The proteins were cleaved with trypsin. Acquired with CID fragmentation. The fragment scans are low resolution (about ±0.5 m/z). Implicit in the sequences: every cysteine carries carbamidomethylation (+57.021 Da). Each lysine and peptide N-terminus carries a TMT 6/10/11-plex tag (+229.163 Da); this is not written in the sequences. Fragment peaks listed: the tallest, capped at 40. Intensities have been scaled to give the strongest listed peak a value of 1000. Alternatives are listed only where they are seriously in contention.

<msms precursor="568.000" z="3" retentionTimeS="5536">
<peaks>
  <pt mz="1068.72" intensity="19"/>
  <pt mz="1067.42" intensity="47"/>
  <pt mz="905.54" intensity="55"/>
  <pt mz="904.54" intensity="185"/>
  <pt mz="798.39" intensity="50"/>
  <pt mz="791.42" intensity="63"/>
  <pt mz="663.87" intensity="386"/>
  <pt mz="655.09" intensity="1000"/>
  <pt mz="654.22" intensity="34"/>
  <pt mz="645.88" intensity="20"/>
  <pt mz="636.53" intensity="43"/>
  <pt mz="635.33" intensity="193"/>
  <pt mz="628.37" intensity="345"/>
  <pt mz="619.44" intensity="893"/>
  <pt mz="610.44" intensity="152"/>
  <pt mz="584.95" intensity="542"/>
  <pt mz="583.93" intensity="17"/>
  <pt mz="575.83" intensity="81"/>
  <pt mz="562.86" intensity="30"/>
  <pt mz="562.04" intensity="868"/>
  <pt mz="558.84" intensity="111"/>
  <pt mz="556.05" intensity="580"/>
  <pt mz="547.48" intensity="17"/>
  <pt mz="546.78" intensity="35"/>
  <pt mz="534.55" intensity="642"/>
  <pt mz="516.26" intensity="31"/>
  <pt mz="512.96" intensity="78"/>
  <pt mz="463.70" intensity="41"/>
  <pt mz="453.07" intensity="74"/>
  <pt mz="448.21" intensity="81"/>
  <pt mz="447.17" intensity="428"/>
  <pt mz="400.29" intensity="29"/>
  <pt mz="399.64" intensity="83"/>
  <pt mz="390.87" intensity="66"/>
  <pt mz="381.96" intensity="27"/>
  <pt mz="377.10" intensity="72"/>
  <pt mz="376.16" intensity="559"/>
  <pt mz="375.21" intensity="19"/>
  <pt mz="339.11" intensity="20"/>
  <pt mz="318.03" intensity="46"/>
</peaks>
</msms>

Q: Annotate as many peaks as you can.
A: 376.16 -> y1; 447.17 -> y2; 635.33 -> y4; 798.39 -> y5; 399.64 -> y5²⁺; 512.96 -> y7²⁺; 791.42 -> b5; 904.54 -> b6; 1067.42 -> b7; 584.95 -> b8²⁺; 628.37 -> b9²⁺; 663.87 -> b10²⁺; 516.26 -> y3-H2O; 390.87 -> y5-H2O²⁺; 575.83 -> b8-H2O²⁺; 619.44 -> b9-H2O²⁺; 655.09 -> b10-H2O²⁺; 534.55 -> b7²⁺ or y3; 562.04 -> p-H2O³⁺; 377.10 -> y1 M+1; 448.21 -> y2 M+1; 636.53 -> y4 M+1; 905.54 -> b6 M+1

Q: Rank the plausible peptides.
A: IYGDIIYTSAK
Certainty: confident, 99%

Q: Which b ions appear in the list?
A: b5, b6, b7, b8, b9 and b10.

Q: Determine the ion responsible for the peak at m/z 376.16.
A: The identity of the m/z 376.16 peak is y1: the last residue (K), charge 1+.

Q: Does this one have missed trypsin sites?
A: None.